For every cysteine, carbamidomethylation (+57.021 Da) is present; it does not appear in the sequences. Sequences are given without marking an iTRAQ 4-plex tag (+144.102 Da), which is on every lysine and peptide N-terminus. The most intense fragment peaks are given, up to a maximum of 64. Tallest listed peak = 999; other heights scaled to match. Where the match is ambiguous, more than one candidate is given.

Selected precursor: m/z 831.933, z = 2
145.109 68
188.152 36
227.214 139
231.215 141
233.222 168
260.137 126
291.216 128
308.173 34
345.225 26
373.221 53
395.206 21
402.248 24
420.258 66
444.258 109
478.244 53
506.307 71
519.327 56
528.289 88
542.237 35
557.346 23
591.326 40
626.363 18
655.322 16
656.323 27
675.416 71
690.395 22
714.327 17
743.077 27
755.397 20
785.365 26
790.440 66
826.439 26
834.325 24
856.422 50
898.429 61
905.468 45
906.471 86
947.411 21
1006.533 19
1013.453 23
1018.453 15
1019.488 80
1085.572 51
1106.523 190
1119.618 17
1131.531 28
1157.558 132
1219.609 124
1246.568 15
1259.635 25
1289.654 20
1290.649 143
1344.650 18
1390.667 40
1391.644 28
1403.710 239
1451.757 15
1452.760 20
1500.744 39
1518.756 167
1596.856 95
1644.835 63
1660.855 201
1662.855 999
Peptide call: unknown
Measured neutral mass: 1661.851 Da

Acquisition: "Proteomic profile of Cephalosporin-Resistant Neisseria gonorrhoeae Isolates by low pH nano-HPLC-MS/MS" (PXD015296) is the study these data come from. This one is from Neisseria gonorrhoeae. The sample: material: cells; medium: GC agar; time: 20 h growth; extract: whole-cell lysate, tryptic peptides; itraq channels: reference strain ATCC 49226 (114) and three cephalosporin-resistant clinical isolates (115, 116, 117). The proteins were cleaved with trypsin. The spectra were recorded on Q Exactive.